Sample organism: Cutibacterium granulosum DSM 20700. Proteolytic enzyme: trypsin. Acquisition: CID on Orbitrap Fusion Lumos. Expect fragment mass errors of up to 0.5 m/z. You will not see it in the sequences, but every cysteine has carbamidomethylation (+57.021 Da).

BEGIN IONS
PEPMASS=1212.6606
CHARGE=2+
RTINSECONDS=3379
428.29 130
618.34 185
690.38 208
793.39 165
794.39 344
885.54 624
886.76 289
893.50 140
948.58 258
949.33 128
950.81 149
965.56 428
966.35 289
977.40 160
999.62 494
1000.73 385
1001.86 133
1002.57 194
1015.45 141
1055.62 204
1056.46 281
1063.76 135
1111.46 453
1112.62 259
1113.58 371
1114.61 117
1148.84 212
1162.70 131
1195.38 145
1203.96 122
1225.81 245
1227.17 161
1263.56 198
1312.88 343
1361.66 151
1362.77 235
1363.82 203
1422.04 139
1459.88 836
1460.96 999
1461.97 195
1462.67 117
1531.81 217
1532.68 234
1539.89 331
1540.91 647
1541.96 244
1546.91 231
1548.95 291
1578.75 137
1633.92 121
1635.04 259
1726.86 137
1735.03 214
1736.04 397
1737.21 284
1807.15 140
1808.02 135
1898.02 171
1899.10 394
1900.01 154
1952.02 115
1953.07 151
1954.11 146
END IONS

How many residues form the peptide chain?
Residue count: 23.

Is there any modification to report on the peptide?
No modifications to list.

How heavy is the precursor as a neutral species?
The m/z less the proton mass (1.00728), all multiplied by 2, is 2423.307 Da.

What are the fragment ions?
{"b4": 428.29, "y6": 618.34, "b6": 690.38, "y9": 885.54, "b9-NH3": 948.58, "b9": 965.56, "y10": 999.62, "y10 isotope": 1000.73, "y20 2+": 1055.62, "y21 2+": 1113.58, "y22 2+": 1148.84, "p-H2O 2+": 1203.96, "y12": 1225.81, "b12": 1312.88, "y13": 1362.77, "y13 isotope": 1363.82, "y14": 1459.88, "b14": 1539.89, "y15": 1546.91, "y16": 1633.92, "y17": 1735.03, "b16": 1736.04, "b16 isotope": 1737.21, "b17": 1807.15, "b17 isotope": 1808.02, "y18": 1898.02}

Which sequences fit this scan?
KADLVYTSSPHLLNPVAGMIAAR (prob. 0.99)